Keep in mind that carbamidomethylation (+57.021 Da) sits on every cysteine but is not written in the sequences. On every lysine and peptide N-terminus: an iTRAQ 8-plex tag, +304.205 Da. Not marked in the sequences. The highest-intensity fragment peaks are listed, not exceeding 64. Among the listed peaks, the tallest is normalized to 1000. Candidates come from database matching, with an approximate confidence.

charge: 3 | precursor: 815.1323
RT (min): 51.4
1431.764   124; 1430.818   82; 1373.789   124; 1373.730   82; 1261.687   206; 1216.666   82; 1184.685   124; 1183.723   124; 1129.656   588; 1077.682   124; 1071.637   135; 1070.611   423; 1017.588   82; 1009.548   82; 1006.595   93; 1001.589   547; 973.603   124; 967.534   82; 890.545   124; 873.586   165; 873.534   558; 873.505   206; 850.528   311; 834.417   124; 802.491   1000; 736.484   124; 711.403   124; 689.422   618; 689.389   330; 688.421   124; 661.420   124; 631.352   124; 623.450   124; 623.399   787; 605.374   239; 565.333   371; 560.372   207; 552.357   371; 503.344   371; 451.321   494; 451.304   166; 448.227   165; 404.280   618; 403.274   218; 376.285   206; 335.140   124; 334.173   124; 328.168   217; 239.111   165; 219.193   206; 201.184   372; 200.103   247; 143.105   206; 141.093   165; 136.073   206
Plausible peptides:
#1 VVGELAQQMIGYNLATK: 99%
Modifications: only the fixed ones
Elemental formula: C95[13C]14H183N27[15N]2O31S
Theoretical neutral mass: 2442.3766 Da
Error: -0.6 ppm
Cleavages seen: 15 of 16
Source protein: Succinate--CoA ligase [GDP-forming] subunit beta, mitochondrial (Suclg2, Q9Z2I8)
Protein positions: 113-129
Species: Mus musculus
Precursor neutral mass: 2442.375 Da
Order not fixed by the main ion series: M9-I10
Assignments:
136.073  imm. Y
200.103  int AQ
334.173  int IGY
376.285  a_1
404.280  b_1
451.321  y_1
503.344  b_2
552.357  y_2
560.372  b_3
623.399  y_3
661.420  a_4
689.422  b_4
736.484  y_4
802.491  b_5
850.528  y_5
873.534  b_6
1001.589  b_7
1070.611  y_7
1129.656  b_8
1373.789  b_10
1430.818  b_11

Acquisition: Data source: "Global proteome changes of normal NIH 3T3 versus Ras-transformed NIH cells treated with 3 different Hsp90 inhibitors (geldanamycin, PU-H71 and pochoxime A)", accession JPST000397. Sample origin: Mus musculus. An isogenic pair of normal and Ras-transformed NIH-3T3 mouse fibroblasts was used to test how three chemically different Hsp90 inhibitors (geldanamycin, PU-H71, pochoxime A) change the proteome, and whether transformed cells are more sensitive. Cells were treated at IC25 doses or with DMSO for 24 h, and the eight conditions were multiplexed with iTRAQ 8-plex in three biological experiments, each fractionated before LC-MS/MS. The sample: material: cultured fibroblast cells; time: 24 h treatment; medium: DMEM with 10% fetal bovine serum; mixed in run: normal NIH-3T3 and Ras-transformed NIH-3T3 cells treated with vehicle (DMSO), geldanamycin, PU-H71 or pochoxime A. Proteins were proteolysed with trypsin. MS/MS acquired on TripleTOF 5600.